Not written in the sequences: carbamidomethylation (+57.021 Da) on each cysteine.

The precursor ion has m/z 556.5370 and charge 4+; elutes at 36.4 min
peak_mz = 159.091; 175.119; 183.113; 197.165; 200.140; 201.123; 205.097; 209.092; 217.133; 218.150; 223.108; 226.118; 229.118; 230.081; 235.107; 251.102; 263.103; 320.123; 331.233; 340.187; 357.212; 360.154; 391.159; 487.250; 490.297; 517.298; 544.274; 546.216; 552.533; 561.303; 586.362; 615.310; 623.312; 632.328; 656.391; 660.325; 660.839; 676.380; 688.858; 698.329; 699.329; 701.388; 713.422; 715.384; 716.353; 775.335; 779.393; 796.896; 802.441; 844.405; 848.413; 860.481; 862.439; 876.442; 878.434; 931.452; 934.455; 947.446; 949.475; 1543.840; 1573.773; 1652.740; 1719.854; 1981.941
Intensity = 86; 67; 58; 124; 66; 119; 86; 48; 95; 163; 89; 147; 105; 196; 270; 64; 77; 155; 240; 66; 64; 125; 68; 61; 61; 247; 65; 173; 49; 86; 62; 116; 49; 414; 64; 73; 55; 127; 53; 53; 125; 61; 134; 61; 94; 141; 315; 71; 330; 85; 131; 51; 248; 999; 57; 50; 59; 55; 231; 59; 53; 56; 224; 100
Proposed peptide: KLDFGATDKENKPFDADLAK, secure
Formula: C99H155N25O33
Theoretical neutral mass: 2222.1219 Da
Protein's organism: Sordaria macrospora
Precursor neutral mass: 2222.119 Da
Peaks accounted for: {"200.140": "y2-H2O", "201.123": "y2-NH3", "205.097": "int. FG", "218.150": "y2", "229.118": "int. LD", "235.107": "int. DF-CO", "263.103": "int. DF", "320.123": "int. DFG", "331.233": "y3", "340.187": "b3-NH3", "357.212": "b3", "360.154": "int. PFD", "391.159": "int. DFGA", "487.250": "b4-NH3", "517.298": "y5", "544.274": "b5-NH3", "546.216": "int. PFDAD", "561.303": "b5", "615.310": "b6-NH3", "715.384": "b7-H2O", "716.353": "b7-NH3", "779.393": "y7", "848.413": "b8", "876.442": "y8", "1719.854": "y16", "1981.941": "y18"}
Apparently also in the isolation window: YSGEWTTLR/2 at m/z 556.77, with y1 175.119, b2 251.102, y4 490.297, y5 676.380, y7 862.439, y8 949.475

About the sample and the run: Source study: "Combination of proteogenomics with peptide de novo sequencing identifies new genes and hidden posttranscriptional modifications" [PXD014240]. Origin (species): Sordaria macrospora. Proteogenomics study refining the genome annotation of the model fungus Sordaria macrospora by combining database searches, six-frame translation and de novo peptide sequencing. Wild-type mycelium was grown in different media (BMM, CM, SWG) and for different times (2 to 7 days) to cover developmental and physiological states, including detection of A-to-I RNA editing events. The proteins were cleaved with trypsin.